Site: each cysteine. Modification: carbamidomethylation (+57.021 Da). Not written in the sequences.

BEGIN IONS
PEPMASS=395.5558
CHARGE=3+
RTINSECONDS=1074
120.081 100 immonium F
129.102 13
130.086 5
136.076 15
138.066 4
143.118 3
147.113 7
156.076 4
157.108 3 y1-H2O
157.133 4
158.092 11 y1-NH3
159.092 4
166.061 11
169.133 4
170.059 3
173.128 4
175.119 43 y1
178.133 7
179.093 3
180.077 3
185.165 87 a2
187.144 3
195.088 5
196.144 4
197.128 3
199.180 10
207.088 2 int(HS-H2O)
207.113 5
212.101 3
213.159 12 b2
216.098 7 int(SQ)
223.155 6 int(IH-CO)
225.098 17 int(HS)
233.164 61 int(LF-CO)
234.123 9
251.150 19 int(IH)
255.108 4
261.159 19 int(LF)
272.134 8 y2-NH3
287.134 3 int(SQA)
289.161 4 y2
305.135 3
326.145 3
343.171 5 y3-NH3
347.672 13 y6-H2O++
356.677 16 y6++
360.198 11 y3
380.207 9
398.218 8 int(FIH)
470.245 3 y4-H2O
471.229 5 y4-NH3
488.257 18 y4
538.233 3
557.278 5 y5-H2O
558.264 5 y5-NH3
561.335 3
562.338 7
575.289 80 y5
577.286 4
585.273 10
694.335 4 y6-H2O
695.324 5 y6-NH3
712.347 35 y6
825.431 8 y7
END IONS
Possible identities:
1. VLFIHSQANR, 99%
Formula: C53H85N17O14 | Mass error: -0.5 ppm | Share of listed intensity explained: 78% | Residues whose order the peaks leave open: V1-L2

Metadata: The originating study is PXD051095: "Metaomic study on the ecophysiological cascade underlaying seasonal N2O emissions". Recorded for this sample: organism: wastewater treatment plant microbial community; extract: total protein, tryptic peptides. Proteins were subjected to digestion with trypsin. Acquisition details: instrument Q Exactive Plus, fragmentation HCD.